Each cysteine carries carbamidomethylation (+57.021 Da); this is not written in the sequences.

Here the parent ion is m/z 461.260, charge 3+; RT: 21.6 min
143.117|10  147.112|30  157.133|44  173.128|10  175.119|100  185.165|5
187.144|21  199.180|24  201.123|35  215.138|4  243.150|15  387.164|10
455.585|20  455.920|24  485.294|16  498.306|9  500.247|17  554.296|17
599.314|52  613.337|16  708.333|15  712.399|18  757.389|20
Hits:
#1 RDDIVIANPGRR (99%)
Modifications: none; Formula: C57H100N22O18; Calculated monoisotopic mass: 1380.7586 Da; Observed mass: 1380.758 Da; Stretches of unproven order: A7-N8, P9-R11
Marked peaks: {"y1+": 175.119, "b5+": 599.314, "prec-NH3+++ isotope": 455.920, "prec-NH3+++": 455.585, "b6+": 712.399, "b4+": 500.247, "y11++": 613.337, "y4+": 485.294, "y4++": 243.150, "b3+": 387.164, "y9++": 498.306}

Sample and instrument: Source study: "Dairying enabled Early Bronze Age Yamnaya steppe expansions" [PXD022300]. Peptides were generated by digestion with trypsin. Instrument of acquisition: Q Exactive HF.